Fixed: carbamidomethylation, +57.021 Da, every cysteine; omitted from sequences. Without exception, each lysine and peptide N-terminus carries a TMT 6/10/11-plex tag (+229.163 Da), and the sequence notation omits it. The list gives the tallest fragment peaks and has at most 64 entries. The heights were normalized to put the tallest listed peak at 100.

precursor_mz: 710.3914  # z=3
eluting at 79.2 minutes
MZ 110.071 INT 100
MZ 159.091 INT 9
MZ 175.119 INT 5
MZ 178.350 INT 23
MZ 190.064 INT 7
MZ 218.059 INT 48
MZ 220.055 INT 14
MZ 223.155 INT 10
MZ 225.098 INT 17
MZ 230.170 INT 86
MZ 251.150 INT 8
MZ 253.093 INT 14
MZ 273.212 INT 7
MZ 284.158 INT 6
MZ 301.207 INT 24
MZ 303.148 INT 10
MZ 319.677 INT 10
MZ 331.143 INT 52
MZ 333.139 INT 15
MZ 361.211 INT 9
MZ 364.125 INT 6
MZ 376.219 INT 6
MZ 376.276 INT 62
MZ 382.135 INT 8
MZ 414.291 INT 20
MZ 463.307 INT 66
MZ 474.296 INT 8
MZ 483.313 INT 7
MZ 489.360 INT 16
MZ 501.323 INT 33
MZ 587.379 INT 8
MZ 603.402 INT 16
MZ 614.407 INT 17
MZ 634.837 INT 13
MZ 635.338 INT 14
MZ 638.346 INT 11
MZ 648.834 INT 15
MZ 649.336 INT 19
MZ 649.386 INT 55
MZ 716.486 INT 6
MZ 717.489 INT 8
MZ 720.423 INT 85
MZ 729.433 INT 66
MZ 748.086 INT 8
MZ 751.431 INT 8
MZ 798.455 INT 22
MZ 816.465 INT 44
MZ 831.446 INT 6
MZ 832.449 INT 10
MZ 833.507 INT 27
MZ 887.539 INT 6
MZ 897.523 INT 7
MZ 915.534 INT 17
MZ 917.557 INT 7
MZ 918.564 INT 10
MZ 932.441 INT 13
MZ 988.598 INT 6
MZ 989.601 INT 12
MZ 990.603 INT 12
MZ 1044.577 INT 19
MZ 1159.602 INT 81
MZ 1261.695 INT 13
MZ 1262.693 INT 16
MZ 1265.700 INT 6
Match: ALSIDSVEDHLAWSK
Confidence: 99%
Calculated mass: 2128.1570 Da
Observed mass: 2128.152 Da
Peptide ends: one end was not made by the enzyme
Peak identities: 110.071 (imm(H)) | 230.170 (intact tag) | 720.423 (y4) | 1159.602 (b9) | 729.433 (b5) | 463.307 (y2) | 376.276 (y1) | 649.386 (y3) | 816.465 (b6) | 501.323 (b3) | 833.507 (y5) | 301.207 (b1) | 798.455 (b6-H2O) | 414.291 (b2) | 1044.577 (b8) | 649.336 (b10++ isotope) | 225.098 (DH-CO internal) | 614.407 (b4) | 915.534 (b7) | 648.834 (b10++) | 253.093 (DH internal) | 223.155 (y2-H2O++) | 159.091 (imm(W)) | 251.150 (HL internal) | 382.135 (EDH internal) | 273.212 (a1) | 897.523 (b7-H2O) | 483.313 (b3-H2O) | 887.539 (a7) | 364.125 (EDH-H2O internal)

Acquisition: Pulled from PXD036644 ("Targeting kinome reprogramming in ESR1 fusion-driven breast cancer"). The study's record names Homo sapiens and Mus musculus. The study profiles proteome, phosphoproteome and enriched kinome of estrogen receptor-positive breast cancer patient-derived xenograft tumors, including ESR1 fusion-driven models, to find kinase reprogramming that could be targeted. Tumors were compared in multiplexed TMT experiments with deep fractionation and by targeted kinobead assays. The sample: material: patient-derived xenograft tumor; clinical group: ER-positive breast cancer; fraction: 04. The digest was prepared with trypsin. Instrument used: LTQ Orbitrap. Fragmentation used: HCD.